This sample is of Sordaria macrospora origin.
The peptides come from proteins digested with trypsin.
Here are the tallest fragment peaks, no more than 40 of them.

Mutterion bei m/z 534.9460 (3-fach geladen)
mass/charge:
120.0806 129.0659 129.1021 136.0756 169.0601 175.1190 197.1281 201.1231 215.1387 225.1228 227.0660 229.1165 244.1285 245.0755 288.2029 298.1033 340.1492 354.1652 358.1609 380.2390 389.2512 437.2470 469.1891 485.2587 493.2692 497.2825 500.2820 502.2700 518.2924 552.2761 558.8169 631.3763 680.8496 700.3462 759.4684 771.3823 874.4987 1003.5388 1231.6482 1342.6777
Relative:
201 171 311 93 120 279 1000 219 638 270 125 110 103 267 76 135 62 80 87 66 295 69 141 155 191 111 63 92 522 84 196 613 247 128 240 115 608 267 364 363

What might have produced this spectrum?
EIEDLEDKLETIR - 0.99

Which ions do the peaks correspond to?
215.1387: a2 | 631.3763: y5 | 874.4987: y7 | 518.2924: y4 | 1231.6482: y10 | 1342.6777: y11-H2O | 389.2512: y3 | 175.1190: y1 | 225.1228: b2-H2O | 245.0755: ED internal | 1003.5388: y8 | 680.8496: y11^2 | 759.4684: y6 | 201.1231: DL-CO internal | 558.8169: y9^2 | 493.2692: y8-H2O^2 | 469.1891: b4-H2O | 227.0660: ED-H2O internal | 229.1165: DL internal | 244.1285: DK internal | 502.2700: y8^2 | 358.1609: IED internal | 354.1652: b3-H2O | 288.2029: y2 | 380.2390: y6^2 | 500.2820: y4-H2O | 340.1492: IED-H2O internal

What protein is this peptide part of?
Prefoldin subunit 4 (SMACR_08267, A0A8S8ZP46), residues 102 to 114.

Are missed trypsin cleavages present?
The enzyme failed to cut after K8, giving a count of 1.

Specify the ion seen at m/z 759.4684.
m/z 759.4684 is assigned as y6, that is, the last 6 residues (KLETIR), charge 1+.

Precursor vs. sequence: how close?
m/z calculated: 534.9456. Resulting error: +0.8 ppm.